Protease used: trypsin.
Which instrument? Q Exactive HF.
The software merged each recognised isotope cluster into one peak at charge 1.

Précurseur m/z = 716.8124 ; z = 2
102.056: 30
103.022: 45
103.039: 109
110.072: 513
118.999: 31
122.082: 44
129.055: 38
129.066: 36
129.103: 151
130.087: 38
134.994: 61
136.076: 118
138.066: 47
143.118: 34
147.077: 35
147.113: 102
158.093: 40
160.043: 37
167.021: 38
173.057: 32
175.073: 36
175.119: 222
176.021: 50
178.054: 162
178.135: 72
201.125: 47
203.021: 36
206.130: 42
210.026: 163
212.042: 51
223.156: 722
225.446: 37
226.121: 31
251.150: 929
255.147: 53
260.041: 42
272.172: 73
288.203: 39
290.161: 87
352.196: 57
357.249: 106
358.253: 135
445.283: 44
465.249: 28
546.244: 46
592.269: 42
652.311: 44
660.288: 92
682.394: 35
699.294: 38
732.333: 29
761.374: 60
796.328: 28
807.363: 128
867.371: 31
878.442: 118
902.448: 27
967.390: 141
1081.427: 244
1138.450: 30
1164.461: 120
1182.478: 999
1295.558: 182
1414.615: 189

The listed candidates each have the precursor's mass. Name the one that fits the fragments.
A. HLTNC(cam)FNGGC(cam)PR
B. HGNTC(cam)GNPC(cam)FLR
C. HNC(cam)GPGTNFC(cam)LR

A.

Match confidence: almost certain
Matched peaks:
175.12,y1
272.17,y2
546.24,y5
660.29,y6
807.36,y7
967.39,y8
1081.43,y9
1182.48,y10
1295.56,y11
251.15,b2
352.20,b3
158.09,y1-NH3
255.15,y2-NH3
1164.46,y10-H2O
223.16,a2
110.07,imm(H)